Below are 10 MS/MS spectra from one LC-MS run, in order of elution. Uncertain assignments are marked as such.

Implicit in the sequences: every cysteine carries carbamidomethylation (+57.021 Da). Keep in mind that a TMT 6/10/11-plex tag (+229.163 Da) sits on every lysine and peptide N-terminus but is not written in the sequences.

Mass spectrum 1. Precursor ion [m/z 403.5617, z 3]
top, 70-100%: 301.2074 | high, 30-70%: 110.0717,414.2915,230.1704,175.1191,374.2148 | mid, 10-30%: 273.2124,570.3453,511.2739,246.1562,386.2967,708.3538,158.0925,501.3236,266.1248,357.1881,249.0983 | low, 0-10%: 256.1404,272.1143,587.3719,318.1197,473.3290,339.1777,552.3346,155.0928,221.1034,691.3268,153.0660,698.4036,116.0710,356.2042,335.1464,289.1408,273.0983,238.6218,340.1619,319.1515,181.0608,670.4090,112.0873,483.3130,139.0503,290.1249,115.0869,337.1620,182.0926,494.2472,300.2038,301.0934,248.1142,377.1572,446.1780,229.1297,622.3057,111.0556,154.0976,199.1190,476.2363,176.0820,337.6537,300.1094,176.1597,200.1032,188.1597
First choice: ALSS[Dehydrated]QHQAR
Confidence in the match: 90%
Ions assigned: {"imm. H": 110.0717, "imm. R-NH3": 112.0873, "y1-NH3": 158.0925, "y1": 175.1191, "QA internal": 200.1032, "y2-NH3": 229.1297, "intact tag": 230.1704, "y2": 246.1562, "y4^2+": 256.1404, "QH internal": 266.1248, "a1": 273.2124, "b1": 301.2074, "S[Dehydrated]QH internal": 335.1464, "HQA internal": 337.1620, "y3-H2O": 356.2042, "y3-NH3": 357.1881, "y3": 374.2148, "a2": 386.2967, "b2": 414.2915, "a3": 473.3290, "b3-H2O": 483.3130, "y4-NH3": 494.2472, "b3": 501.3236, "y4": 511.2739, "b4-H2O": 552.3346, "b4": 570.3453, "y5-NH3": 622.3057, "a5": 670.4090, "y6-NH3": 691.3268, "b5": 698.4036, "y6": 708.3538}

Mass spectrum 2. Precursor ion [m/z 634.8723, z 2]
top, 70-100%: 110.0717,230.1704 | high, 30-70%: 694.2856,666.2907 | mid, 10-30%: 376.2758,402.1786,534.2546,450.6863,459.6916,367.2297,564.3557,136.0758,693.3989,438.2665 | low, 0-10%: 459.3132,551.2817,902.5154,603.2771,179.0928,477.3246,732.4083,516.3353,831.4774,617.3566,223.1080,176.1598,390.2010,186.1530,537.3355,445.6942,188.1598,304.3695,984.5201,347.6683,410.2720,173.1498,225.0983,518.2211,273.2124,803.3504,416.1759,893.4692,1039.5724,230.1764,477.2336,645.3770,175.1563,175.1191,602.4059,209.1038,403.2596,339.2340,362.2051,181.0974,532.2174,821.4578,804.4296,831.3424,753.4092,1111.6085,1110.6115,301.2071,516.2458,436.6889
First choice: HAVSEGT[Dehydrated]K
Confidence in the match: 85%
Ions assigned: {"imm. H": 110.0717, "intact tag": 230.1704, "a1": 339.2340, "b1": 367.2297, "y1": 376.2758, "a2": 410.2720, "b2": 438.2665, "y2": 459.3132, "y3": 516.3353, "b3": 537.3355, "y4": 645.3770, "y5": 732.4083, "b5": 753.4092, "y6": 831.4774, "b7": 893.4692, "y7": 902.5154}

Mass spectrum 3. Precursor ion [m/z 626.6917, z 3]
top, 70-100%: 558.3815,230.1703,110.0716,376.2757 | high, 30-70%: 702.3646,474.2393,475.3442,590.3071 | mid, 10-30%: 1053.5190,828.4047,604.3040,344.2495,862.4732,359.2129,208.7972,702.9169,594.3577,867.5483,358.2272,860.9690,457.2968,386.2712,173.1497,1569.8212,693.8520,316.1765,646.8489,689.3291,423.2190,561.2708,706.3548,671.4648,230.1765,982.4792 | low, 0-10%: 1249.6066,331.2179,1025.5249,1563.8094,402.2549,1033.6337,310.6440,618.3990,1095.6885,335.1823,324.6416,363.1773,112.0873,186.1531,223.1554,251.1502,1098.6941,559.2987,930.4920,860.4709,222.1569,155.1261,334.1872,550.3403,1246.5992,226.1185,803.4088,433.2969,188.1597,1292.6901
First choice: EDSQRPGAHLT[Dehydrated]VK
Confidence in the match: 90%
Ions assigned: {"imm. H": 110.0716, "imm. R-NH3": 112.0873, "HL-CO internal": 223.1554, "PGA internal": 226.1185, "intact tag": 230.1703, "HL internal": 251.1502, "HLT[Dehydrated]-H2O internal": 316.1765, "a1": 331.2179, "HLT[Dehydrated] internal": 334.1872, "b1": 359.2129, "PGAH internal": 363.1773, "y1": 376.2757, "b5^2+": 423.2190, "b2": 474.2393, "y2": 475.3442, "y3": 558.3815, "PGAHLT[Dehydrated] internal": 559.2987, "b3": 561.2708, "b9^2+": 604.3040, "y4": 671.4648, "b4": 689.3291, "b11-NH3^2+": 693.8520, "b11^2+": 702.3646, "y11^2+": 702.9169, "b5-NH3": 828.4047, "b7-NH3": 982.4792, "y8": 1033.6337, "b8-NH3": 1053.5190}

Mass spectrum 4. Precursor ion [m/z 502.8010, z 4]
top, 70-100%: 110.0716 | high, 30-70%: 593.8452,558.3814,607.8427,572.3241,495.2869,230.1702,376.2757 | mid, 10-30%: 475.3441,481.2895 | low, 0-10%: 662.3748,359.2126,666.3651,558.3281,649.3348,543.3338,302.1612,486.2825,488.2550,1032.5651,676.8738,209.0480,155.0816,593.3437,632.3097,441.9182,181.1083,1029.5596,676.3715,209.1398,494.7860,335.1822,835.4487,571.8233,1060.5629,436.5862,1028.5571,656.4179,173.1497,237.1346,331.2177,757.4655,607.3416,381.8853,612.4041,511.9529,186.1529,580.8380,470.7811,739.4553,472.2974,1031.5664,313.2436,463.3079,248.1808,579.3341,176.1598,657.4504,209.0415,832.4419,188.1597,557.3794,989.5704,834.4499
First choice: EESGKPGAHVT[Dehydrated]VK
Confidence in the match: 90%
Ions assigned: {"imm. H": 110.0716, "PG internal": 155.0816, "HV-CO internal": 209.1398, "intact tag": 230.1702, "HV internal": 237.1346, "a1": 331.2177, "b1": 359.2126, "y1": 376.2757, "y2": 475.3441, "b5-H2O^2+": 486.2825, "b2": 488.2550, "b5^2+": 495.2869, "b11^3+": 511.9529, "y3": 558.3814, "b7^2+": 572.3241, "b8^2+": 607.8427, "b4": 632.3097, "y4": 657.4504, "b9^2+": 676.3715, "b9^2+ iso1": 676.8738, "b5": 989.5704}

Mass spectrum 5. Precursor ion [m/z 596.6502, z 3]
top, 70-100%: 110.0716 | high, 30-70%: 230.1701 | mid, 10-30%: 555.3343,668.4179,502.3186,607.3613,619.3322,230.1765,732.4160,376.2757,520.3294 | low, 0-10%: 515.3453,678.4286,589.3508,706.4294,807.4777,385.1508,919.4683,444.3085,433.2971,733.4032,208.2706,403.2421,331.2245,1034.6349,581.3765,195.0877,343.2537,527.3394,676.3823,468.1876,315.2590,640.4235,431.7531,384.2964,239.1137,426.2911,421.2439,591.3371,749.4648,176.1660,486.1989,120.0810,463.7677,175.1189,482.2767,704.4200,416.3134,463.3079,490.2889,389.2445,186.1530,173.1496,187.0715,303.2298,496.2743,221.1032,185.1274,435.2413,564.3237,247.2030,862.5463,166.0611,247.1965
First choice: no reliable match

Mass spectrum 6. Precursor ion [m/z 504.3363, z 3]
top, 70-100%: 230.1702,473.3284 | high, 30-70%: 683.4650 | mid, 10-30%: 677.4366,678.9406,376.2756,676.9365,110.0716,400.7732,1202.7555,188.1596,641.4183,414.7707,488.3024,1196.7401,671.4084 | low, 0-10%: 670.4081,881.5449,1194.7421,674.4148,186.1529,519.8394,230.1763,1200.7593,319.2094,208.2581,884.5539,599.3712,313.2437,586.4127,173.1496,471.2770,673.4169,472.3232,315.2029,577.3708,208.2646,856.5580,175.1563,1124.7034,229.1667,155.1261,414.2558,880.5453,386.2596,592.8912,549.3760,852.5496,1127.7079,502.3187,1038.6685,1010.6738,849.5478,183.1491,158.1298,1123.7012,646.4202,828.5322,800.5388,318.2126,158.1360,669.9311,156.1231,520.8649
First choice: PSGKPLPK
Confidence in the match: 99%
Ions assigned: {"intact tag": 230.1702, "y1": 376.2756, "a2": 386.2596, "b2": 414.2558, "b4^2+": 414.7707, "b3": 471.2770, "y2": 473.3284, "SGK internal": 502.3187, "b6^2+": 519.8394, "y5^2+": 520.8649, "y6^2+": 549.3760, "y3": 586.4127, "y7^2+": 592.8912, "SGKP internal": 599.3712, "y4": 683.4650, "a4": 800.5388, "b4": 828.5322, "a6": 1010.6738, "b6": 1038.6685}

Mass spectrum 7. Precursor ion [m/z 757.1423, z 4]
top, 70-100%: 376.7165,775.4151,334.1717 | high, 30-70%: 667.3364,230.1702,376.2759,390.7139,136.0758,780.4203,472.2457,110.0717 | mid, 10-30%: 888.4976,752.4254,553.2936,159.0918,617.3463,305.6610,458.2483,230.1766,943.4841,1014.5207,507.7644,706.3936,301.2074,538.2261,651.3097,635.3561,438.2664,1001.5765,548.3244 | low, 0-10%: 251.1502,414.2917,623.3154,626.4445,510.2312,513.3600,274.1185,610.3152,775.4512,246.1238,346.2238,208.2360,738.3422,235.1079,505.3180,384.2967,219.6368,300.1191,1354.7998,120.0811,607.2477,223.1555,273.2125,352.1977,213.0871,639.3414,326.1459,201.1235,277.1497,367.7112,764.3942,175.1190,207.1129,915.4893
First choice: AHDGGIYAISWSPDSTHLLS[Dehydrated]ASGDK
Confidence in the match: 90%
Ions assigned: {"imm. H": 110.0717, "imm. Y": 136.0758, "imm. W": 159.0918, "IS internal": 201.1235, "YA-CO internal": 207.1129, "PD internal": 213.0871, "b2^2+": 219.6368, "HL-CO internal": 223.1555, "intact tag": 230.1702, "YA internal": 235.1079, "SW-CO internal": 246.1238, "HL internal": 251.1502, "a1": 273.2125, "SW internal": 274.1185, "b3^2+": 277.1497, "SPD internal": 300.1191, "b1": 301.2074, "b4^2+": 305.6610, "STH internal": 326.1459, "b5^2+": 334.1717, "THL internal": 352.1977, "y1": 376.2759, "b6^2+": 390.7139, "b2": 438.2664, "b7^2+": 472.2457, "b8^2+": 507.7644, "PDSTH internal": 538.2261, "y3": 548.3244, "b3": 553.2936, "b4": 610.3152, "y4-H2O": 617.3463, "y4": 635.3561, "a5": 639.3414, "PDSTHL internal": 651.3097, "b5": 667.3364, "y5": 706.3936, "a6": 752.4254, "y6": 775.4151, "b6": 780.4203, "y7": 888.4976, "a7": 915.4893, "b7": 943.4841, "y8": 1001.5765, "b8": 1014.5207}

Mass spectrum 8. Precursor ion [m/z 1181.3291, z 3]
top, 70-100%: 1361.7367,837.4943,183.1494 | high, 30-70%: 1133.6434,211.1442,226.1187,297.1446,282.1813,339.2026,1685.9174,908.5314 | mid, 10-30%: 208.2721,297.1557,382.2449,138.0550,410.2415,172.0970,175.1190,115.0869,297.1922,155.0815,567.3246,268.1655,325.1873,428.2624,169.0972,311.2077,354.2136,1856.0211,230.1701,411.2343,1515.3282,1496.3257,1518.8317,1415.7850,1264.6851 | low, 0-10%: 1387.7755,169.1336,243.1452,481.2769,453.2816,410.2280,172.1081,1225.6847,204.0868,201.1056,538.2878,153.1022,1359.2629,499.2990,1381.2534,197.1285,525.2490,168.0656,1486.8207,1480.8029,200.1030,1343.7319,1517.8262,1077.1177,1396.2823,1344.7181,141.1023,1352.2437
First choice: EYNIGVLRHLQVIFGHLAASRLQYYVPR
Confidence in the match: 30%
Not ruled out: TPVSHPQ[Deamidated]RMPAFPGMDPAVLKAQLHK (prob. 10%)
The evidence is split between these peptides.
Ions assigned for the first candidate: {"y1": 175.1190, "intact tag": 230.1701, "y3-NH3": 354.2136, "b22^2+": 1359.2629, "b24-NH3^2+": 1496.3257}

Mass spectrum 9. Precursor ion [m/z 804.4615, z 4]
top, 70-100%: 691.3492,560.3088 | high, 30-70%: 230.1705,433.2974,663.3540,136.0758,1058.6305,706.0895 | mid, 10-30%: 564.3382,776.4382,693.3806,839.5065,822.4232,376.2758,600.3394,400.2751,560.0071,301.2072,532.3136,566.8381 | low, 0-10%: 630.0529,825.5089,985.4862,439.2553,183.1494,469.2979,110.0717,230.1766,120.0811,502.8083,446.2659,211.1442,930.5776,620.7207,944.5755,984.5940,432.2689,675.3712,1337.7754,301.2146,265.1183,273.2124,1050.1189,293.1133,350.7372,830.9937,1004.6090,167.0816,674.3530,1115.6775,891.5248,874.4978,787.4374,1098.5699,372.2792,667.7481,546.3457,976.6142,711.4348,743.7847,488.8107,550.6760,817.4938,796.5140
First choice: RIQTYLQSTKPIIDLYEEMGK at M+1
Confidence in the match: 99%
Ions assigned: {"imm. Y": 136.0758, "PI-CO internal": 183.1494, "PI internal": 211.1442, "intact tag": 230.1705, "TY internal": 265.1183, "YE internal": 293.1133, "y1": 376.2758, "y2": 433.2974, "PIID internal": 439.2553, "b5^2+": 446.2659, "b6^2+": 502.8083, "STK internal": 546.3457, "b10^3+": 560.0071, "y3": 564.3382, "b7^2+": 566.8381, "b12^3+": 630.0529, "b13^3+": 667.7481, "y4-H2O": 675.3712, "y4": 693.3806, "b14^3+": 706.0895, "b4-NH3": 711.4348, "b15^3+": 743.7847, "y5": 822.4232, "b10-NH3^2+": 830.9937, "b10^2+": 839.5065, "b5-NH3": 874.4978, "b5": 891.5248, "b12^2+": 944.5755, "a6": 976.6142, "y6": 985.4862, "b6": 1004.6090, "b14-NH3^2+": 1050.1189, "b14^2+": 1058.6305, "y7": 1098.5699}

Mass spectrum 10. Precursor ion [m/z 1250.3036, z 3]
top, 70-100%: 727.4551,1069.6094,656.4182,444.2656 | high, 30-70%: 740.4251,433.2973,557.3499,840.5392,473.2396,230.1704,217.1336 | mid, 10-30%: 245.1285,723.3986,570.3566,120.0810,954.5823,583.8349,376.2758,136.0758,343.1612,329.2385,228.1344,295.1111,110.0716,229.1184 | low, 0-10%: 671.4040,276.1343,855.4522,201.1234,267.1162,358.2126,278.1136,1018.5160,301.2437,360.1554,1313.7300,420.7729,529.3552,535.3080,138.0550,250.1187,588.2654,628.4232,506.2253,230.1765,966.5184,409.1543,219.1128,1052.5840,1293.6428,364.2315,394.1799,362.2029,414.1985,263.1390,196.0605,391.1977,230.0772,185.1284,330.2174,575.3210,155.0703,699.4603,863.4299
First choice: VDIVAINDPFIDLNYMVYMFQYDS[Dehydrated]THGK
Confidence in the match: 90%
Ions assigned: {"imm. H": 110.0716, "imm. F": 120.0810, "imm. Y": 136.0758, "AI internal": 185.1284, "DI-CO internal": 201.1234, "PF-CO internal": 217.1336, "IN internal": 228.1344, "DI internal": 229.1184, "ND internal": 230.0772, "intact tag": 230.1704, "PF internal": 245.1285, "NY-CO internal": 250.1187, "VY internal": 263.1390, "YM-CO internal": 267.1162, "FQ internal": 276.1343, "NY internal": 278.1136, "YM internal": 295.1111, "a1": 301.2437, "b1": 329.2385, "IND internal": 343.1612, "PFI internal": 358.2126, "DPF internal": 360.1554, "y5-NH3^2+": 362.2029, "y1": 376.2758, "LNY internal": 391.1977, "YMV internal": 394.1799, "NYM internal": 409.1543, "AIND internal": 414.1985, "y2": 433.2973, "b2": 444.2656, "DPFI internal": 473.2396, "DLNY internal": 506.2253, "a3": 529.3552, "b3": 557.3499, "y3": 570.3566, "a4": 628.4232, "b4": 656.4182, "y4": 671.4040, "a5": 699.4603, "y5-NH3": 723.3986, "b5": 727.4551, "y5": 740.4251, "b6": 840.5392, "y6": 855.4522, "b7": 954.5823, "y7": 1018.5160, "b8-NH3": 1052.5840, "b8": 1069.6094, "y9": 1293.6428, "b10": 1313.7300}

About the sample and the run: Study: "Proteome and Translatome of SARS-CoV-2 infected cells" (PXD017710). The sample analysed here came from Homo sapiens. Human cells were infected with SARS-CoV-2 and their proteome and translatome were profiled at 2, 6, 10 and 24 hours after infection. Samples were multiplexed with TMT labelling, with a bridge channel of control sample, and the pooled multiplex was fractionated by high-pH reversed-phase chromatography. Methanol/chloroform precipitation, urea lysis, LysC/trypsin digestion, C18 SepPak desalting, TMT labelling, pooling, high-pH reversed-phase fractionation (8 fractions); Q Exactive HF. Sample details: run type: fraction series; material: cells; fraction: 7. The peptides result from digestion with trypsin. Fragmentation was carried out by HCD, with Q Exactive HF as the instrument.